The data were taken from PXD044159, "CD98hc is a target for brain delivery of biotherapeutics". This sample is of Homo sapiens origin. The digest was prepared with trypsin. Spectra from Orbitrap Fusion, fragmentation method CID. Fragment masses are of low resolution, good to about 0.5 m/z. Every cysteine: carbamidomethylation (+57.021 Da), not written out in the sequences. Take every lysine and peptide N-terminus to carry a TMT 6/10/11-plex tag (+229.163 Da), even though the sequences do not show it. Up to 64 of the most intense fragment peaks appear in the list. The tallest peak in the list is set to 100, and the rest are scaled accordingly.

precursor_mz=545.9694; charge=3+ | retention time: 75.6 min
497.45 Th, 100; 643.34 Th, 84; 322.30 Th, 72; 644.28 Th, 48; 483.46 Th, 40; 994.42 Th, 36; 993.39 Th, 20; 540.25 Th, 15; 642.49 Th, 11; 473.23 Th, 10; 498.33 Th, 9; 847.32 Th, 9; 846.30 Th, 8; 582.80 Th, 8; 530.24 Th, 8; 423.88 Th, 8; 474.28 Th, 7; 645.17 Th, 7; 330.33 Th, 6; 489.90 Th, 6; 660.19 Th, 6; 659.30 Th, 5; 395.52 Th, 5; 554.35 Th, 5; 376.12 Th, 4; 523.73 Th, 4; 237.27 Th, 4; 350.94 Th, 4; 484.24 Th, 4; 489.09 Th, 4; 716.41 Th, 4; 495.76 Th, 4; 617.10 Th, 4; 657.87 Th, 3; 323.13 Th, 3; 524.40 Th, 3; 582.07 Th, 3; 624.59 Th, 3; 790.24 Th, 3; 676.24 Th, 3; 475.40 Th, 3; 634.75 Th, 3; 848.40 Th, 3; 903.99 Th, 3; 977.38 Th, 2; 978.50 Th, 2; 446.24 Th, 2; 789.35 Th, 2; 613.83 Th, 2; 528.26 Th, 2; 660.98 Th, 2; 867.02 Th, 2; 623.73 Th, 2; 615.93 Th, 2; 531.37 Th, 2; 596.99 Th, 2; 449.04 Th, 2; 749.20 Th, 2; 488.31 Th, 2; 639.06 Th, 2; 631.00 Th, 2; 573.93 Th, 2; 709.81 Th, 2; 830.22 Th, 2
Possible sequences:
- LSTEADTDTPK (0.55)
- PTCANGYPAVK (0.20)
Different peptides fit this precursor.
Neutral mass: 1634.886 Da
Annotated peaks (first sequence):
497.45 Th, 100 <?>; 643.34 Th, 84 <?>; 322.30 Th, 72 <?>; 644.28 Th, 48 <?>; 483.46 Th, 40 <?>; 994.42 Th, 36 <?>; 993.39 Th, 20 <?>; 540.25 Th, 15 <p-H2O+++>; 642.49 Th, 11 <?>; 473.23 Th, 10 <y2>; 498.33 Th, 9 <?>; 847.32 Th, 9 <?>; 846.30 Th, 8 <b6>; 582.80 Th, 8 <?>; 530.24 Th, 8 <?>; 423.88 Th, 8 <?>; 474.28 Th, 7 <?>; 645.17 Th, 7 <?>; 330.33 Th, 6 <?>; 489.90 Th, 6 <?>; 660.19 Th, 6 <b4>; 659.30 Th, 5 <?>; 395.52 Th, 5 <?>; 554.35 Th, 5 <?>; 376.12 Th, 4 <y1>; 523.73 Th, 4 <?>; 237.27 Th, 4 <?>; 350.94 Th, 4 <?>; 484.24 Th, 4 <?>; 489.09 Th, 4 <?>; 716.41 Th, 4 <?>; 495.76 Th, 4 <?>; 617.10 Th, 4 <?>; 657.87 Th, 3 <?>; 323.13 Th, 3 <?>; 524.40 Th, 3 <?>; 582.07 Th, 3 <?>; 624.59 Th, 3 <?>; 790.24 Th, 3 <y5>; 676.24 Th, 3 <?>; 475.40 Th, 3 <?>; 634.75 Th, 3 <?>; 848.40 Th, 3 <?>; 903.99 Th, 3 <?>; 977.38 Th, 2 <?>; 978.50 Th, 2 <?>; 446.24 Th, 2 <?>; 789.35 Th, 2 <?>; 613.83 Th, 2 <?>; 528.26 Th, 2 <?>; 660.98 Th, 2 <?>; 867.02 Th, 2 <?>; 623.73 Th, 2 <?>; 615.93 Th, 2 <?>; 531.37 Th, 2 <?>; 596.99 Th, 2 <?>; 449.04 Th, 2 <?>; 749.20 Th, 2 <?>; 488.31 Th, 2 <?>; 639.06 Th, 2 <?>; 631.00 Th, 2 <?>; 573.93 Th, 2 <?>; 709.81 Th, 2 <?>; 830.22 Th, 2 <?>